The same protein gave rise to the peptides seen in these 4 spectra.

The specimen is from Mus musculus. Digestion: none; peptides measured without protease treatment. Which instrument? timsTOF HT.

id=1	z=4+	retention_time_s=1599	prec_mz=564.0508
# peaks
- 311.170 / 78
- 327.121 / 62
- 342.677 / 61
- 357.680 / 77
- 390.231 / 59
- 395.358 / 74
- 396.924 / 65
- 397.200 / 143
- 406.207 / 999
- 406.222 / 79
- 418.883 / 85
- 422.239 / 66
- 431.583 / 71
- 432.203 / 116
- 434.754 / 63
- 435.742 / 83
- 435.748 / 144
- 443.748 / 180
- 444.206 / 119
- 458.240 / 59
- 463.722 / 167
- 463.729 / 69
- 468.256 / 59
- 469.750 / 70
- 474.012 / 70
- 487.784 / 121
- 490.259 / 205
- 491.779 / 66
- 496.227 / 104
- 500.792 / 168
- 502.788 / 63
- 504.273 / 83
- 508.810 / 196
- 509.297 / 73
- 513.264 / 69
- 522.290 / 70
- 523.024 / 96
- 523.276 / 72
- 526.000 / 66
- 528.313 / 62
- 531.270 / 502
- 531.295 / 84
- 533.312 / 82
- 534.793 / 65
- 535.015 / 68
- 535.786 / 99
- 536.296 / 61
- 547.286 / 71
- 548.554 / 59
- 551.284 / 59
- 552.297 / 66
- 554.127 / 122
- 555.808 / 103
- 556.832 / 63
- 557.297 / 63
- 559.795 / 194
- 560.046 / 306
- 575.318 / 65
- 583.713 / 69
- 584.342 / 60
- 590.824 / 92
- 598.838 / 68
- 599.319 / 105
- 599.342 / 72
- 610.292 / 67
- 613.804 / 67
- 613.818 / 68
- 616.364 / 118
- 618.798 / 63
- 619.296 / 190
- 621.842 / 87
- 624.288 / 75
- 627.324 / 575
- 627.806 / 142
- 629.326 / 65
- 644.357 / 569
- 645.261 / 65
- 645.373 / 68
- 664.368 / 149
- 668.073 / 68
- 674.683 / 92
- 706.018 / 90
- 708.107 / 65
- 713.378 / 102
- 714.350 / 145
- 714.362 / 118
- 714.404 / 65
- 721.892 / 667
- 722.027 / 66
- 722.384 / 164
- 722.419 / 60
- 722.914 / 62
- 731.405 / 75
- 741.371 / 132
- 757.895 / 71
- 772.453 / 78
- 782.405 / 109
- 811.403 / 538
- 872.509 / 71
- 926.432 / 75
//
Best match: GRMSVLKNLQSLDPSHRISD, near certain, 99%
Peaks accounted for: 357.680 [y6++] | 397.200 [y7-H2O++] | 406.207 [y7++] | 432.203 [b4] | 443.748 [b8++] | 444.206 [internal QSLD] | 463.722 [y8++] | 490.259 [y4] | 491.779 [b9-NH3++] | 513.264 [b5-H2O] | 531.270 [b5] | 555.808 [b10-NH3++] | 559.795 [precursor-NH3++++] | 560.046 [precursor-NH3++++ isotope] | 598.838 [b11-H2O++] | 599.319 [b11-NH3++] | 599.342 [b11-H2O++ isotope] | 610.292 [y5-NH3] | 618.798 [y11-H2O++] | 619.296 [y11-NH3++] | 627.324 [y5] | 627.806 [y11++] | 644.357 [b6] | 664.368 [b12++] | 713.378 [b13-NH3++] | 714.350 [y6] | 721.892 [b13++] | 741.371 [y13++] | 772.453 [b7] | 811.403 [y7] | 926.432 [y8]

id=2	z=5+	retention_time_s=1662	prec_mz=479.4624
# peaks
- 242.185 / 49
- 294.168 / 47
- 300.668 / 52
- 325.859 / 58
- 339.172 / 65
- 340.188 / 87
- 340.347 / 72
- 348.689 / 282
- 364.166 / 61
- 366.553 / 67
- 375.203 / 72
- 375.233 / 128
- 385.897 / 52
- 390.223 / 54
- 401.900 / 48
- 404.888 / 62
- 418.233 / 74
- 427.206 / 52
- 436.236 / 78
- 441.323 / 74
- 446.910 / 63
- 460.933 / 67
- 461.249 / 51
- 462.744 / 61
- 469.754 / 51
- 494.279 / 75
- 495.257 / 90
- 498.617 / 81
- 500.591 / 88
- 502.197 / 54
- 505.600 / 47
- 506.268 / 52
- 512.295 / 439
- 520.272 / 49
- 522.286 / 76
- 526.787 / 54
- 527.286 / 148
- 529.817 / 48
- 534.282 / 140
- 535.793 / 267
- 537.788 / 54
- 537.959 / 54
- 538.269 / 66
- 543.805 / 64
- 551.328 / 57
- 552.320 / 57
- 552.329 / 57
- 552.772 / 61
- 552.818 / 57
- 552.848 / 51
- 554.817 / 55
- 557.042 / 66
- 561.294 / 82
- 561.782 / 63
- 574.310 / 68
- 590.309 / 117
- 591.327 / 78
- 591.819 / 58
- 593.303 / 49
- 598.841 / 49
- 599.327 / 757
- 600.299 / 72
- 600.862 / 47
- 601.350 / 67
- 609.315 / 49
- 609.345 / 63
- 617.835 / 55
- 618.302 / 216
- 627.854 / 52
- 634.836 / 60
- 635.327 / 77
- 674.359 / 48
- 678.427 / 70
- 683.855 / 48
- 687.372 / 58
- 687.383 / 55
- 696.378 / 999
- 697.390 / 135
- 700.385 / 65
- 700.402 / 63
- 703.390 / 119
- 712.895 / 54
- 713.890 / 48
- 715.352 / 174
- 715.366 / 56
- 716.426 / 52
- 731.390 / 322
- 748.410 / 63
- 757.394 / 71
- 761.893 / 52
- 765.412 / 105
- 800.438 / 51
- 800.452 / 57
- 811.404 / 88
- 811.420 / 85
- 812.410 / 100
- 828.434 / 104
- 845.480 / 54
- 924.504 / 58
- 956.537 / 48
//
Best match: APSGRMSVLKNLQSLDPSHRIS, near certain, 99%
Peaks accounted for: 348.689 [y6++] | 375.233 [y3] | 418.233 [y11+++] | 462.744 [y8++] | 494.279 [y4-H2O] | 506.268 [y9++] | 512.295 [y4] | 561.294 [y10-H2O++] | 561.782 [y10-NH3++] | 599.327 [y5] | 600.299 [b6] | 617.835 [y11-H2O++] | 627.854 [b12++] | 683.855 [y12++] | 696.378 [y6] | 811.404 [y7] | 845.480 [y15-NH3++] | 924.504 [y8]

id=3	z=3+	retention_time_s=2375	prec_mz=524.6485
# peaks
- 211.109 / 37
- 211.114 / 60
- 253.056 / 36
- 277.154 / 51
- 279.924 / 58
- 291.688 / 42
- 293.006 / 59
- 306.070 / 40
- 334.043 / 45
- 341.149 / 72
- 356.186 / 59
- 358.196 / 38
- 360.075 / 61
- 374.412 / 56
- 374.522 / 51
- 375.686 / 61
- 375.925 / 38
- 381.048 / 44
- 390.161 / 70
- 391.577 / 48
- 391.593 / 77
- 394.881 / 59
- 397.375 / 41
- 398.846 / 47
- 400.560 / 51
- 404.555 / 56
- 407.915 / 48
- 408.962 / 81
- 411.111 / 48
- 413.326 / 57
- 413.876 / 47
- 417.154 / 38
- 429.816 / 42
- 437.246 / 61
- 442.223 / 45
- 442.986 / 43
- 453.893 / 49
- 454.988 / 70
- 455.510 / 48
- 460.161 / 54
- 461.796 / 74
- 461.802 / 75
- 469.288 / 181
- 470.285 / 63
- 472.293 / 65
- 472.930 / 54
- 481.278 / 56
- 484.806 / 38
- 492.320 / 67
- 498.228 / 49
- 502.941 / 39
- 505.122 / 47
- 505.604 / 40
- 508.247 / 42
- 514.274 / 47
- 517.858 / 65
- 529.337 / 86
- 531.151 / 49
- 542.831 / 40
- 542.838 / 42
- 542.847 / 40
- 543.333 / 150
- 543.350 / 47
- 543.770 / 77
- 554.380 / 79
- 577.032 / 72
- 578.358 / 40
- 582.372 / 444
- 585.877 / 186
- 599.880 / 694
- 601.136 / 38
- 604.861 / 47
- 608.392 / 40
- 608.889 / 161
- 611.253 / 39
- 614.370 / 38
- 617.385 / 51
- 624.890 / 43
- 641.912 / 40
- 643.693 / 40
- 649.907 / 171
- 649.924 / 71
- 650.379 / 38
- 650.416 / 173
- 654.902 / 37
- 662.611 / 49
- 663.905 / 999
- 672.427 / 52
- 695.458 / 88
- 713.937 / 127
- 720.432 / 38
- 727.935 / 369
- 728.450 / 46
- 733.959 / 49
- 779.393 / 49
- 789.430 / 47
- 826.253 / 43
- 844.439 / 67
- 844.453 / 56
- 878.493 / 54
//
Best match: ARLGALLARYIQQV, near certain, 99%
Peaks accounted for: 291.688 [b6++] | 461.802 [b9++] | 469.288 [b5] | 543.333 [b10++] | 554.380 [a6] | 582.372 [b6] | 599.880 [b11++] | 654.902 [b12-H2O++] | 663.905 [b12++] | 695.458 [b7] | 727.935 [b13++] | 789.430 [y6-NH3]

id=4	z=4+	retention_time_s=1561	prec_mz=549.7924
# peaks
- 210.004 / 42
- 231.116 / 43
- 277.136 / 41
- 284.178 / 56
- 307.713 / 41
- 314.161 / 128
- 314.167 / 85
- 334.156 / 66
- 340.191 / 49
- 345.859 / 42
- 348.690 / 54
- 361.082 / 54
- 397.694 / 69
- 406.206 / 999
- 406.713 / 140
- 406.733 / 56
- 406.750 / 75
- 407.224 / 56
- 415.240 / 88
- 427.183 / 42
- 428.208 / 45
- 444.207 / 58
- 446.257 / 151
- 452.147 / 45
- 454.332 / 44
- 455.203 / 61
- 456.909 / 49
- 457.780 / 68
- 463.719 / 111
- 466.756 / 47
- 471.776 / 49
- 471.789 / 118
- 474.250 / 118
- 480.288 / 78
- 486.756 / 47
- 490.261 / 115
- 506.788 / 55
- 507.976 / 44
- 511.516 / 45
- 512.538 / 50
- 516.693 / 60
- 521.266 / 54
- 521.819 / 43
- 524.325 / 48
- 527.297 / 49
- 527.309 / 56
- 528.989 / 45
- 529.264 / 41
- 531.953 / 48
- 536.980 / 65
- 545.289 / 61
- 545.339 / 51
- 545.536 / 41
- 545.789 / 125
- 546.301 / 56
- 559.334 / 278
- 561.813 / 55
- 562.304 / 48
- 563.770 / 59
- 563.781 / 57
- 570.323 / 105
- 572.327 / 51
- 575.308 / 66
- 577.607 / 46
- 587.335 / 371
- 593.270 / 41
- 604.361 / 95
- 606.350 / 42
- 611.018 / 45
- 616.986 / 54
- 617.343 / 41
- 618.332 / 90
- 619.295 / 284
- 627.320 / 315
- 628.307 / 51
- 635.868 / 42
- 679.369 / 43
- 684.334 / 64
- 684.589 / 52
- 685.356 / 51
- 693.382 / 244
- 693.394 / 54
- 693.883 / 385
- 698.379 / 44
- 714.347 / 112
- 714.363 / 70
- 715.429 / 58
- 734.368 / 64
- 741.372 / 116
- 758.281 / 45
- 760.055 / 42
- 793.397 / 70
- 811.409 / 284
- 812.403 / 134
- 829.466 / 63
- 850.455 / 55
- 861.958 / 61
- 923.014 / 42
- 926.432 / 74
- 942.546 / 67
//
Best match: RMSVLKNLQSLDPSHRISD, near certain, 99%
Peaks accounted for: 314.167 [y5++] | 334.156 [y3] | 397.694 [y7-NH3++] | 406.206 [y7++] | 415.240 [b7++] | 444.207 [internal QSLD] | 446.257 [a4] | 455.203 [y8-NH3++] | 463.719 [y8++] | 471.776 [b8++] | 474.250 [b4] | 490.261 [y4] | 527.297 [b9-NH3++] | 545.289 [precursor-H2O++++] | 545.536 [precursor-NH3++++] | 559.334 [a5] | 563.781 [y10++] | 570.323 [b10-H2O++] | 587.335 [b5] | 619.295 [y11-NH3++] | 627.320 [y5] | 635.868 [b11++] | 693.382 [b12++] | 693.883 [b12++ isotope] | 714.347 [y6] | 715.429 [b6] | 741.372 [y13++] | 793.397 [y7-H2O] | 811.409 [y7] | 829.466 [b7] | 861.958 [y15++] | 926.432 [y8] | 942.546 [b8]

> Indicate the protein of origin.
Cholecystokinin (Cck, P09240).

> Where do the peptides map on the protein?
ARLGALLARYIQQV (56-69), APSGRMSVLKNLQSLDPSHRIS (72-93), GRMSVLKNLQSLDPSHRISD (75-94), RMSVLKNLQSLDPSHRISD (76-94).

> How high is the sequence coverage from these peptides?
Of 115 residues, they cover 37 (32%).